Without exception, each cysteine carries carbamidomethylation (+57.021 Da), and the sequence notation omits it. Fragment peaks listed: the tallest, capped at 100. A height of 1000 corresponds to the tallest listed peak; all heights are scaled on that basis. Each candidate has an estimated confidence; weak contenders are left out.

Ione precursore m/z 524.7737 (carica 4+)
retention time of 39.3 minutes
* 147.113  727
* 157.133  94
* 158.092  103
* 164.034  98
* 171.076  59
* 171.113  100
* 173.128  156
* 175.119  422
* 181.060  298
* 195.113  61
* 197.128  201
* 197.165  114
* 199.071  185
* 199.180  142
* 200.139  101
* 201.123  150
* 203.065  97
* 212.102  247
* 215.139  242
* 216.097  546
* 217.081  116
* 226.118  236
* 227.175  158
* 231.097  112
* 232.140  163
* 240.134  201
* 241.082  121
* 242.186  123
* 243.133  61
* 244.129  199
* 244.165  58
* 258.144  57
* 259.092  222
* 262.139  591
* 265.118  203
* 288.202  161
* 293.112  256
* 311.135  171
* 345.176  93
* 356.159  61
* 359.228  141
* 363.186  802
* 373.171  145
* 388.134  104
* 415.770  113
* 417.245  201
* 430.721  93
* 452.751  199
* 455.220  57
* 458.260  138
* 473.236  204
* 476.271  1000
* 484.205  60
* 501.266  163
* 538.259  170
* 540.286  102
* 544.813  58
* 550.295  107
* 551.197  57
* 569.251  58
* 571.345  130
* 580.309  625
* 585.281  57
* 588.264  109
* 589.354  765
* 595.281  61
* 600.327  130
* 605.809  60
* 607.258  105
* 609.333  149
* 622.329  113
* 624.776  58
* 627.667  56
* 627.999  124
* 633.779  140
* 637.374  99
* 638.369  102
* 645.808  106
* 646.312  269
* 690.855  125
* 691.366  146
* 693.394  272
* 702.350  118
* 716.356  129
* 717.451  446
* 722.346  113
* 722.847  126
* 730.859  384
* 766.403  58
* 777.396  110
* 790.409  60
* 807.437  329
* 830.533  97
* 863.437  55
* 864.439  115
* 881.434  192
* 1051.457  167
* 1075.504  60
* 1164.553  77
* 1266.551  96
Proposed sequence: SQKEDKYEEEIKILTDK (high, 99%)
PTMs: none | Elemental formula: C91H150N22O34 | Calculated mass: 2095.0685 Da | Intensity explained: 56% | Cleavages seen: 14 of 16 | Protein match: Tropomyosin alpha-3 chain (TPM3, P06753) | Taxon: Homo sapiens
Peak assignments: 147.113: y1, 197.128: internal LT-H2O, 199.071: b2-NH3, 199.180: internal IL-CO, 215.139: internal LT, 216.097: b2, 217.081: internal TD, 227.175: internal IL, 231.097: internal EE-CO, 240.134: internal KE-H2O, 241.082: internal EE-H2O, 242.186: internal IK, 243.133: internal EI, 244.129: y2-H2O, 258.144: internal KE, 259.092: internal EE, 262.139: y2, 265.118: internal YE-CO, 293.112: internal YE, 345.176: y3-H2O, 359.228: y6++, 363.186: y3, 373.171: internal KED, 388.134: internal EEE, 415.770: y7++, 455.220: b4-H2O, 458.260: y4-H2O, 473.236: b4, 476.271: y4, 501.266: internal KEDK, 544.813: y9++, 551.197: internal YEEE, 569.251: b9++, 571.345: y5-H2O, 588.264: b5, 589.354: y5, 600.327: y10-H2O++, 609.333: y10++, 624.776: b10-H2O++, 627.667: y15+++, 627.999: y15+++ M+1, 633.779: b10++, 716.356: b6, 717.451: y6, 830.533: y7, 1266.551: b10

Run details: The analysed material came from Homo sapiens. The sample: clinical group: rheumatoid arthritis; material: CD14+ monocytes; treatment: tocilizumab; time: 4 months; method: LC-MS/MS Q Exactive. The fragmentation method was HCD.